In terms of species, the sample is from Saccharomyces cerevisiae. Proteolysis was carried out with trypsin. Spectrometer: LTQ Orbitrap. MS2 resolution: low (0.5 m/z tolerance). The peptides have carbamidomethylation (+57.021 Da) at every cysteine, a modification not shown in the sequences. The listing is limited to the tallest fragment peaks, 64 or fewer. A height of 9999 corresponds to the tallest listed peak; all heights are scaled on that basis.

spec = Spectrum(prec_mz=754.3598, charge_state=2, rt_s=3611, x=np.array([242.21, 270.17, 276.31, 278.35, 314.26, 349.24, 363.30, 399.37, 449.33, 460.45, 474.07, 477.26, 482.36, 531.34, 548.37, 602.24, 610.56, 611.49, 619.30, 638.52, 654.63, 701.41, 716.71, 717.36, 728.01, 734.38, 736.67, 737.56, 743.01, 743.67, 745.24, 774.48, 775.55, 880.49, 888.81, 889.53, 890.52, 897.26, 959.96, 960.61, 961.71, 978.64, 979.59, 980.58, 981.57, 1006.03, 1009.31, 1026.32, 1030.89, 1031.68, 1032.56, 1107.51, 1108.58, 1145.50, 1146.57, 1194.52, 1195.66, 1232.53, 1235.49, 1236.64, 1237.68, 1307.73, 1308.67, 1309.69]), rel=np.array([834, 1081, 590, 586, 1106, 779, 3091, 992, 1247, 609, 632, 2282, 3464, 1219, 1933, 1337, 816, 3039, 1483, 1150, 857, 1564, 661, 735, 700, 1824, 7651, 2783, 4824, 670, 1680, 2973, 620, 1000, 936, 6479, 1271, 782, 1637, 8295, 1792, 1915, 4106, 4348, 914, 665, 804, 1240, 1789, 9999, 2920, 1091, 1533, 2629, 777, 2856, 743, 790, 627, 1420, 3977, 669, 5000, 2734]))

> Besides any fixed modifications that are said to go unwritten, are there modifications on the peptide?
Yes, this peptide carries a heavy SILAC label on R13.

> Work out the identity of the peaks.
482.36 = y4, 611.49 = y5 +E, 774.48 = y6 +Y, 889.53 = y7 +D, 960.61 = y8 +A, 1031.68 = y9 +A, 1194.52 = y10 +Y, 1308.67 = y11 +N, 314.26 = b3 +AQN, 477.26 = b4 +Y, 548.37 = b5 +A, 619.30 = b6 +A, 734.38 = b7 +D, 460.45 = b4-NH3, 531.34 = b5-NH3, 602.24 = b6-NH3, 717.36 = b7-NH3, 880.49 = b8-NH3, 449.33 = a4, 745.24 = precursor-H2O^2, 775.55 = y6+i, 890.52 = y7+i, 961.71 = y8+i, 1032.56 = y9+i, 1195.66 = y10+i

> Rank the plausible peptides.
AQNYAADYELSTR[Label:13C(6)] (prob. 99%)

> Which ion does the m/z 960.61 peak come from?
The ion y8 gives the peak at m/z 960.61; it corresponds to the last 8 residues (ADYELSTR), charge 1+.

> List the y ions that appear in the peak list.
y4, y5, y6, y7, y8, y9, y10 and y11.

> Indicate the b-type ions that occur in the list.
b3, b4, b5, b6 and b7.

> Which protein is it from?
Inclusion body clearance protein IML2 (IML2, P47031), residues 702 to 714.